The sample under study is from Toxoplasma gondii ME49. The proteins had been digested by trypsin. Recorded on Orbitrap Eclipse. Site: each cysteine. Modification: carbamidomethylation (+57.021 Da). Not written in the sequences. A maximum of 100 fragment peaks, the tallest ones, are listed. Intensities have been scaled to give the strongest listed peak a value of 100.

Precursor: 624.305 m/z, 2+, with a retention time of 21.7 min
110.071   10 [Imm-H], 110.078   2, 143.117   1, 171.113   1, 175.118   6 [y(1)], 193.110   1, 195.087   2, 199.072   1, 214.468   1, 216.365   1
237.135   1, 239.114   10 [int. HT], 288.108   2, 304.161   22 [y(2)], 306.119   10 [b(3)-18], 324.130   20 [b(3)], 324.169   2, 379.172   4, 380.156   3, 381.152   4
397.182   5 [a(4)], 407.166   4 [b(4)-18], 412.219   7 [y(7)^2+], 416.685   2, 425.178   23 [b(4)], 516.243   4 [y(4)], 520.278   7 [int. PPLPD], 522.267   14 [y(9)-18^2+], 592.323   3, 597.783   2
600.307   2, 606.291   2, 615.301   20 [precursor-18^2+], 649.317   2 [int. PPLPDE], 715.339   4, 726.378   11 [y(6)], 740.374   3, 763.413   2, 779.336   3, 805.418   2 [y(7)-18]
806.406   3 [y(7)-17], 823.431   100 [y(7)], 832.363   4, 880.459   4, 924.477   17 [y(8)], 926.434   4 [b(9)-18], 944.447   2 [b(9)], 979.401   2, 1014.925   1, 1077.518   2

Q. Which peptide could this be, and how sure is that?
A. GEHTPPLPDER
Probability correct: 99%

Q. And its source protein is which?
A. Dense granule protein 2 (GRA2, P13404), residues 53 to 63 (shared; other genes: 1).